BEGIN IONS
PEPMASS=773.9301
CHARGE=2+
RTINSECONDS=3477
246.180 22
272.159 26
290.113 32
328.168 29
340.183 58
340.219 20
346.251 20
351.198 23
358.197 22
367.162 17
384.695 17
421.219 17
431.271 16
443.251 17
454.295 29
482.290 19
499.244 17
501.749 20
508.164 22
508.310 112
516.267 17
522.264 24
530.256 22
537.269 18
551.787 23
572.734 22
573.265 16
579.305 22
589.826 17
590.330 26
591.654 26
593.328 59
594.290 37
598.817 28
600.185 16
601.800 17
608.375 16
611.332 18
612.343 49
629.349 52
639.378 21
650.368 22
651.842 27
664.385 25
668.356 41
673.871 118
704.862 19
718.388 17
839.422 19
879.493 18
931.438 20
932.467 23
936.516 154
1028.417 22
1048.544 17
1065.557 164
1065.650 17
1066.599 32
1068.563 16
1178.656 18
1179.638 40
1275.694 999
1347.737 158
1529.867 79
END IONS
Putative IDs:
#1 LSAPIEGNTGVYVVK (confidence 99%)
Chemical formula: C70H115N17O22
Precursor error: +3.5 ppm
Share of listed intensity explained: 59%
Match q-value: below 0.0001
Residues whose order the peaks leave open: L1-S2, N8-V11, Y12-V13, V14-K15
Labelled peaks: y2 (246.18) | y4 (508.31) | y8 (879.49) | y9 (936.52) | y10 (1065.56) | y11 (1178.66) | y11^2 (589.83) | y12 (1275.69) | y13^2 (673.87) | b3 (272.16) | b5 (482.29) | b6 (611.33) | b7 (668.36) | y10-NH3 (1048.54) | y12-H2O^2 (629.35) | b4-H2O (351.20) | b6-H2O (593.33)

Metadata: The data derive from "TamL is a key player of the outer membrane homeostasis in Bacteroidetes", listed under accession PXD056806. The biological material was derived from Flavobacterium johnsoniae. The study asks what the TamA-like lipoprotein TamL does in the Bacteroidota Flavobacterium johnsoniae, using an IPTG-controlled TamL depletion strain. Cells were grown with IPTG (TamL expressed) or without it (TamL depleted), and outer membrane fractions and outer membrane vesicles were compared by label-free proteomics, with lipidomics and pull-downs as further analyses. Outer membrane or OMV proteins digested by FASP with trypsin; nanoLC (C18 Aurora 25 cm, 60 min gradient) on timsTOF Pro with DDA-PASEF. Experimental condition: medium: CYE medium. Digestion of the proteins employed trypsin. The instrument was timsTOF Pro.